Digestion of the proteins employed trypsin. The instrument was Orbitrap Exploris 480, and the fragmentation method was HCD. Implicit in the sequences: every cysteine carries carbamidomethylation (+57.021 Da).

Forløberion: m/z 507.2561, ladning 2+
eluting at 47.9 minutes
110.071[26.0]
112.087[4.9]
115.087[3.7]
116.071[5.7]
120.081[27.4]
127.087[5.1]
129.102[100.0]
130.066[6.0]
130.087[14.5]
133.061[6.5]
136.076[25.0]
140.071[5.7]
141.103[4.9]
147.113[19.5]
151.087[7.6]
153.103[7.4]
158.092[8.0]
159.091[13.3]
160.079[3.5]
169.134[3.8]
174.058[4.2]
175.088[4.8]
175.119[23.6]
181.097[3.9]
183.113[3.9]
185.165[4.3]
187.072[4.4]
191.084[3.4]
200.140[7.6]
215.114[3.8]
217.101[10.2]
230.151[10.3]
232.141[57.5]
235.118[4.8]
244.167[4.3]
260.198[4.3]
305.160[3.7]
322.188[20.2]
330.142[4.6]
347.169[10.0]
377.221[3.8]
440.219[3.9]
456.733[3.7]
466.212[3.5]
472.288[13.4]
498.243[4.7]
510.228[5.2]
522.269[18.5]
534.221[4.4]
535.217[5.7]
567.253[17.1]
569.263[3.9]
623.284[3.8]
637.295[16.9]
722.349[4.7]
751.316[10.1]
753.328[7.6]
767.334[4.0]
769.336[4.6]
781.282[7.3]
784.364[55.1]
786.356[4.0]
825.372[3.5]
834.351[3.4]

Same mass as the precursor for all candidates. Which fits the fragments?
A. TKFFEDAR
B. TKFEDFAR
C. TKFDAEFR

(C)

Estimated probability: 0.99
Ions assigned: imm. R-NH3 at 112.087, imm. F at 120.081, y1-NH3 at 158.092, y1 at 175.119, b2 at 230.151, y2-NH3 at 305.160, y2 at 322.188, b3 at 377.221, y7^2 at 456.733, y4 at 522.269, y5 at 637.295, y6-NH3 at 767.334, y6 at 784.364